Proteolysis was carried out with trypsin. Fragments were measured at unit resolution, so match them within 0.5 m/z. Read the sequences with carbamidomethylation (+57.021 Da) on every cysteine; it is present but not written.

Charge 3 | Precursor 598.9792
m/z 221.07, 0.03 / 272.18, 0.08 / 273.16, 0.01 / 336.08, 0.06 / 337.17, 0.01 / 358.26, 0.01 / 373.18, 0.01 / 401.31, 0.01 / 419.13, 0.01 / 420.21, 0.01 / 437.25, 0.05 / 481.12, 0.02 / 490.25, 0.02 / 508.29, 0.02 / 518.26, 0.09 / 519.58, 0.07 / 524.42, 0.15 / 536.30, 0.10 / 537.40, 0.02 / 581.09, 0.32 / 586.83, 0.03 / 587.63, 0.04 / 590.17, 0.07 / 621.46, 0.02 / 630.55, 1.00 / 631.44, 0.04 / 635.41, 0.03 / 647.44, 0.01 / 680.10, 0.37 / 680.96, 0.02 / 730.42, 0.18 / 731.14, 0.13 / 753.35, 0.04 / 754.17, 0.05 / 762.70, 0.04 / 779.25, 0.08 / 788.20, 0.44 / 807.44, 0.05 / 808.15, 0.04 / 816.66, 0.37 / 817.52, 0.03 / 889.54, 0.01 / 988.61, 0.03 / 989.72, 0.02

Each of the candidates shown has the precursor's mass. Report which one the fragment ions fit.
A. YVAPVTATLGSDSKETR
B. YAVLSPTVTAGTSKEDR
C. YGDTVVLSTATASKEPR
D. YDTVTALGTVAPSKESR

Option C. b and y ions matched to peaks: 3 for A, 5 for B, 16 for C and 3 for D.

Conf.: 99%
Peak identities:
y12^2+: 630.55
y15^2+ or y7: 788.20
y13^2+: 680.10
y16^2+: 816.66
y11^2+: 581.09
y14^2+ or b7-H2O: 730.42
y10^2+: 524.42
b5: 536.30
b5-H2O: 518.26
y15-H2O^2+ or y15-NH3^2+: 779.25
y2: 272.18
b3: 336.08
b4: 437.25
b15^2+: 762.70
b15-H2O^2+: 753.35
b2: 221.07
b6: 635.41
a5: 508.29
b5 M+1: 537.40
y12-H2O^2+: 621.46